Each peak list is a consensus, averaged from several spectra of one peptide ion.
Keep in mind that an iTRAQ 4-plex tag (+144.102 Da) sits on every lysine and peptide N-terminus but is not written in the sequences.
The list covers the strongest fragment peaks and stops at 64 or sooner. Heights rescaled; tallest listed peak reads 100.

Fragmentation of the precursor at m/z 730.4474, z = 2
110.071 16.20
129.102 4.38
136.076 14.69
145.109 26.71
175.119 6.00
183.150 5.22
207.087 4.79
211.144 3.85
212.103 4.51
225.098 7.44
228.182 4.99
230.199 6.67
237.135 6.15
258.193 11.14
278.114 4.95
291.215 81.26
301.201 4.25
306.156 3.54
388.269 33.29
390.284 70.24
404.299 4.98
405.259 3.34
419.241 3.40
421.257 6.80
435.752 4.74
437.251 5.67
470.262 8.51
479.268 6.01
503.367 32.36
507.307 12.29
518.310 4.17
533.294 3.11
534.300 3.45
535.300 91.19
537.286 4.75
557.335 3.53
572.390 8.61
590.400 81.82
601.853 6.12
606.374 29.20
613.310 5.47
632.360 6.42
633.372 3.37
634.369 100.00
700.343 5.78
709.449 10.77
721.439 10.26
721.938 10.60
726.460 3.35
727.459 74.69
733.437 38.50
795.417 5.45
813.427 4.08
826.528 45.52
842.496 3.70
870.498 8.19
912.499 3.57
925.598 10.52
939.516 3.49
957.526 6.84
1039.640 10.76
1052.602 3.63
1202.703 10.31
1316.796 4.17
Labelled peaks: y1+ at 291.215; y2+ at 390.284; y3+ at 503.367; y4+ at 590.400; y5+ at 727.459; y6+ at 826.528; y7+ at 925.598; y8+ at 1039.640; y9+ at 1202.703; y9++ at 601.853; b1+ at 258.193; b2+ at 421.257; b3+ at 535.300; b4+ at 634.369; b5+ at 733.437; b6+ at 870.498; b6++ at 435.752; b7+ at 957.526; b7++ at 479.268; y4-H2O+ at 572.390; y5-H2O+ at 709.449; b7-H2O+ at 939.516; b7-H2O++ at 470.262; b8-H2O+ at 1052.602; a1+ at 230.199; a3+ at 507.307; a4+ at 606.374; a6+ at 842.496; precursor-H2O++ at 721.439; precursor-NH3++ at 721.938; HS-H2O internal at 207.087; HS internal at 225.098; VH internal at 237.135; YN internal at 278.114; VHSI internal at 437.251; imm. H at 110.071; imm. Y at 136.076; whole tag at 145.109
What it could be:
1. IYNVVHSIVK	99%
Modified residues: only the fixed ones
Backbone bonds with an ion: 9 of 9
Residues the ladder does not order: none

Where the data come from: Sample origin: Plasmodium falciparum. Tandem mass spectra were obtained by HCD.